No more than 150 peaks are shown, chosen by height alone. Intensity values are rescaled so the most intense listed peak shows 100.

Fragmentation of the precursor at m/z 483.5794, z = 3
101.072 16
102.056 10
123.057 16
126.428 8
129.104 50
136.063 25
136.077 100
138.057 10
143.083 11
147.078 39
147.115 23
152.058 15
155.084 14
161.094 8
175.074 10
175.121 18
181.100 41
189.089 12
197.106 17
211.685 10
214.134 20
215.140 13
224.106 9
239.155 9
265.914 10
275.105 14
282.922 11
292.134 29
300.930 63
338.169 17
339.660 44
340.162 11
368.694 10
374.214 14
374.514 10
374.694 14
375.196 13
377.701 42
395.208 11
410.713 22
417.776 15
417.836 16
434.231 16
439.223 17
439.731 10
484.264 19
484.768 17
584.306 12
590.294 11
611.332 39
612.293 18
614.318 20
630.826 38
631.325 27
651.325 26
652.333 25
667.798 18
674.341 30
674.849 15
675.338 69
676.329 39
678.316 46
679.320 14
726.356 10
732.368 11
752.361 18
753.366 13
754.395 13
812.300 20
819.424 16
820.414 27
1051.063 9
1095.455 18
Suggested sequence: TSSDRVAAASEQAR, probability 0.90
Modifications: none
Formula: C56H97N21O24
Theoretical neutral mass: 1447.7015 Da
Share of listed intensity explained: 13%
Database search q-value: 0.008
Peak labels:
175.12: y1
374.21: y3
590.29: y5
732.37: y7
630.83: y12^2
674.34: y13^2
189.09: b2
161.09: a2
101.07: immonium Q
102.06: immonium E
631.33: y12^2 iso1

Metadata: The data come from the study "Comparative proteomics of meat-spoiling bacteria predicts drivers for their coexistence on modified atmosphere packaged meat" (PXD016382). Conditions of this sample: material: bacterial cells; medium: meat simulation medium; time: exponential growth phase. The enzyme used for digestion was trypsin. For these measurements the instrument was Q Exactive HF-X and fragmentation was done by HCD.